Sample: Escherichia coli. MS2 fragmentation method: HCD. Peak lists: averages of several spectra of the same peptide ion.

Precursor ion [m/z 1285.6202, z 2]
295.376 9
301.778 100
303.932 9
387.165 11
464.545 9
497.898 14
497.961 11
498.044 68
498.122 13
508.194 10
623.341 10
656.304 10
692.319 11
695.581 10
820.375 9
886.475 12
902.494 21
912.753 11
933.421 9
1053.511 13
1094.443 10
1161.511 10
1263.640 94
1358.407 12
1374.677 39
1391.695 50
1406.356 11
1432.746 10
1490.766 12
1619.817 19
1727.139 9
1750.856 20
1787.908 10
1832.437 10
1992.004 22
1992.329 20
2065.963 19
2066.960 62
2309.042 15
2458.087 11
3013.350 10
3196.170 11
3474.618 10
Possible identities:
  EQFSSLQMEVQPLAETEYAELK | very likely
Mods: none | Elemental formula: C113H176N26O40S | Monoisotopic mass: 2569.2258 Da | Explained intensity: 38% | Organism: Escherichia coli
Fragment matches: b3-H2O 387.165 | y5 623.341 | b6 692.319 | b7 820.375 | b8-H2O 933.421 | y9 1053.511 | b10-H2O 1161.511 | y11 1263.640 | y12-NH3 1374.677 | y12 1391.695 | y13 1490.766 | y14 1619.817 | y15 1750.856 | y17 1992.004